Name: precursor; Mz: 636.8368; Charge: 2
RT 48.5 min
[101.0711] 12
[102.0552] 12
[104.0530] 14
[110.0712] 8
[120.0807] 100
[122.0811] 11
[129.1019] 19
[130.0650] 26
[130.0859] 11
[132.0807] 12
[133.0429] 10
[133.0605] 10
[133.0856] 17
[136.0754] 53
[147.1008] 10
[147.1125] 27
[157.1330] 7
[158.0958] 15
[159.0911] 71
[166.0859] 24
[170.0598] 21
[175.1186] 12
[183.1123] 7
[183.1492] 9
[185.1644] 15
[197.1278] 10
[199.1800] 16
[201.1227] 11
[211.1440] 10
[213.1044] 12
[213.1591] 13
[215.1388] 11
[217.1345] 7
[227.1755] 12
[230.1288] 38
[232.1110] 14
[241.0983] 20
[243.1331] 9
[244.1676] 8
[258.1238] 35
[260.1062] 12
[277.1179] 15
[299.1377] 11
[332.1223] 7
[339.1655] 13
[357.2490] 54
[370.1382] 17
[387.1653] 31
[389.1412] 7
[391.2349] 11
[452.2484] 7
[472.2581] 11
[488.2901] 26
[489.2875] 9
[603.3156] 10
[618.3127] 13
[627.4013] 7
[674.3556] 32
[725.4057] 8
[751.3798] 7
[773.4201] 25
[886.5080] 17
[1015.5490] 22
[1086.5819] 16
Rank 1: WAELVADMPLK, 80%; else WAELVGEMPLK, 20%
Observed mass: 1271.659 Da
Annotation, assuming the first:
imm. E 102.0552
imm. M 104.0530
y_1-H2O 129.1019
y_1-NH3 130.0859
y_1 147.1125
imm. W 159.0911
a_2 230.1288
b_2 258.1238
y_3 357.2490
b_3 387.1653
y_4 488.2901
y_5 603.3156
y_6 674.3556
y_7 773.4201
y_8 886.5080
y_9 1015.5490
y_10 1086.5819

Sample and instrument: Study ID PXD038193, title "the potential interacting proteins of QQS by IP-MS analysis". The sample was prepared from Arabidopsis thaliana. Recorded for this sample: material: anthers; time: flower stage 12-15; genotype: QQS overexpression (35S:QQS-GFP); extract: anti-GFP immunoprecipitation. The peptides result from digestion with trypsin. Setup: LTQ, HCD.